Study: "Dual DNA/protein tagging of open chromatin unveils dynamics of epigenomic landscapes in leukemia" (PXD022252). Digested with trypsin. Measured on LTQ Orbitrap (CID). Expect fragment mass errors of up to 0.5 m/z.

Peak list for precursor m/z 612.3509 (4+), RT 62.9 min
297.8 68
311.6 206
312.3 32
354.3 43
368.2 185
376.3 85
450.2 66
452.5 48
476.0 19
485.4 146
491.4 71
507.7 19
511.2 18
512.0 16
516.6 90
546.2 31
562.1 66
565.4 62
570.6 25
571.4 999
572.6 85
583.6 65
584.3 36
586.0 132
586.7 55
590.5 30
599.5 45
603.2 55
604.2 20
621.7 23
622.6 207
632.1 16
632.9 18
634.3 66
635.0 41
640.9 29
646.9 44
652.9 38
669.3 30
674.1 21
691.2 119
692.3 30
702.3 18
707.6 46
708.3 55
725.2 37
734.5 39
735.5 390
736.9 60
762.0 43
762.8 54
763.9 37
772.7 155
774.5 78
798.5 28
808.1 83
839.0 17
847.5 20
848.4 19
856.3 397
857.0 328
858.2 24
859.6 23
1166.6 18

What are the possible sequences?
[TMT6plex]-LAAHLPAEFTPAVHASLDK[TMT6plex] (high)

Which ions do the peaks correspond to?
- y1, 376.3
- y2, 491.4
- y9, 1166.6
- y10++, 634.3
- y12++, 772.7
- y13++, 808.1
- y14++, 856.3
- y14+++, 571.4
- b3, 485.4
- b4, 622.6
- b4++, 311.6
- b5, 735.5
- b5++, 368.2
- b9++, 590.5
- b10++, 640.9
- b12++, 725.2
- b13++, 774.5
- b15+++, 586.0
- b18+++, 691.2

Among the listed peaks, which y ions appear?
y1, y2, y9, y10, y12, y13 and y14.

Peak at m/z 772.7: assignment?
That's y12++ at m/z 772.7, in other words the last 12 residues (EFTPAVHASLDK), charge 2+.

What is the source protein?
Hemoglobin subunit alpha (HBA1, P69905), residues 110 to 128.

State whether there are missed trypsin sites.
There are none.